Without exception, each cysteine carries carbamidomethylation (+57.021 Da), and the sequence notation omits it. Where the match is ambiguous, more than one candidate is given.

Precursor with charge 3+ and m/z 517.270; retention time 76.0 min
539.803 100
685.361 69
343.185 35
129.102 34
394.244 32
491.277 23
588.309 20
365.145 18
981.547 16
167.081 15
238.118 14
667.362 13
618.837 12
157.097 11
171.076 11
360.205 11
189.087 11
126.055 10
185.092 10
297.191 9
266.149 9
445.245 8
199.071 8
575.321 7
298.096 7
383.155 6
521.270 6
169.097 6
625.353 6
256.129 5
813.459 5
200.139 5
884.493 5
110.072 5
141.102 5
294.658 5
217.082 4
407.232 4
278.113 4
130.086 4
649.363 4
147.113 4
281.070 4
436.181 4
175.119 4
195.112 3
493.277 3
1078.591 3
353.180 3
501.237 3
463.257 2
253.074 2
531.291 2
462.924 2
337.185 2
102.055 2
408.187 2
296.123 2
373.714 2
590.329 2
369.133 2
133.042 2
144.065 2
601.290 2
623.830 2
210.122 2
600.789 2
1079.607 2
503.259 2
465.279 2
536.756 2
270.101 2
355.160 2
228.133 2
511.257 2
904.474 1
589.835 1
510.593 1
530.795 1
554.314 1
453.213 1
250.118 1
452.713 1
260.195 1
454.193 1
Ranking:
  Q[Deamidated]SPSAPPAKPPSTQR (99%)
Molecular formula: C66H108N20O23 | Protein match: A-kinase anchor protein 4 (AKAP4, Q5JQC9) | Position in protein: 189-203
Fragment assignments: y1 +R (175.119), y5 (588.309), y5++ (294.658), y6 +P (685.361), y6++ (343.185), y7 +K (813.459), y7++ (407.232), y8 +A (884.493), y9 +P (981.547), y9++ (491.277), y10 +P (1078.591), y10++ (539.803), y11++ +A (575.321), y12++ +S (618.837), y13++ +P (667.362), y13+++ (445.245), b2 +Q[Deamidated]S (217.082), y10-H2O++ (530.795), y10-NH3++ (531.291), b2-H2O (199.071), b3-H2O (296.123), b4-H2O (383.155), b5-H2O (454.193), b11-H2O++ (521.270), a1 (102.055), a2 (189.087), internal-AP-CO (141.102), internal-SP-CO (157.097), internal-SP-H2O (167.081), internal-AP (169.097), internal-SP (185.092), internal-PP (195.112), internal-AK (200.139), internal-PSA-H2O (238.118), internal-PSA (256.129), internal-APP (266.149), internal-PAK (297.191), internal-APPA (337.185), internal-PSAP (353.180), internal-PPAK (394.244)

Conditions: Organism: Homo sapiens. Fragmentation: HCD.